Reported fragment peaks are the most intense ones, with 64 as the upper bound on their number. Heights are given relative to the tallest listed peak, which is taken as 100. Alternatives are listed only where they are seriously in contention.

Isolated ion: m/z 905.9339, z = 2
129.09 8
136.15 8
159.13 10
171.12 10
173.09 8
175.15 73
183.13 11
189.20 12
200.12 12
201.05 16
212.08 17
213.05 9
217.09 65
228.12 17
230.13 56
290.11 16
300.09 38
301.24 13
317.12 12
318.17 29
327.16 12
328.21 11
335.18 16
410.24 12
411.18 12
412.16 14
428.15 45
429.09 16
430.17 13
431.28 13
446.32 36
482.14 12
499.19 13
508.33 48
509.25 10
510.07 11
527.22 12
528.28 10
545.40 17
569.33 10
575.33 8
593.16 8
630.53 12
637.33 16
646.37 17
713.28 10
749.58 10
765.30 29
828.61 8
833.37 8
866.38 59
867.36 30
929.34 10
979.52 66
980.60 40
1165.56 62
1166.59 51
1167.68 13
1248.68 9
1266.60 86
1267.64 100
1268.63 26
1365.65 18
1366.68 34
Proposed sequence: TDTQVTWLTQEAFDR, confident, 99%
Chemical formula: C79H119N21O28 | Error: -0.1 ppm | Cleavages seen: 11 of 14 | Protein match: Transcription elongation factor GreA (greA, A0R2X1) | Position in protein: 2-16 | Observed mass: 1809.853 Da | Order taken from the database: T1-D2, A12-D14
Annotation: 159.13 is imm. W, 175.15 is y1, 189.20 is a2, 200.12 is b2-NH3, 217.09 is b2, 290.11 is y2 or a3, 300.09 is b3-H2O, 318.17 is b3, 428.15 is b4-H2O, 446.32 is b4, 508.33 is y4, 509.25 is y4 iso1, 527.22 is b5-H2O, 545.40 is b5, 637.33 is y5, 646.37 is b6, 765.30 is y6, 866.38 is y7, 867.36 is y7 iso1, 979.52 is y8, 980.60 is y8 iso1, 1165.56 is y9, 1166.59 is y9 iso1, 1248.68 is y10-H2O, 1266.60 is y10, 1365.65 is y11

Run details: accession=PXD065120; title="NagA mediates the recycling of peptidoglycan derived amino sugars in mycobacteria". Material from Mycolicibacterium smegmatis was analysed. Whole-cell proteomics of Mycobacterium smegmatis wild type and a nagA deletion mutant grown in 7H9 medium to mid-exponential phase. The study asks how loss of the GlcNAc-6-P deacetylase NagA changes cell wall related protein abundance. Conditions of this sample: material: whole cells; medium: Middlebrook 7H9; time: mid-exponential phase (OD600 0.8); genotype: nagA deletion mutant. Proteolysis was carried out with trypsin. Instrument of acquisition: Orbitrap Fusion. MS2 resolution: low (0.5 m/z tolerance).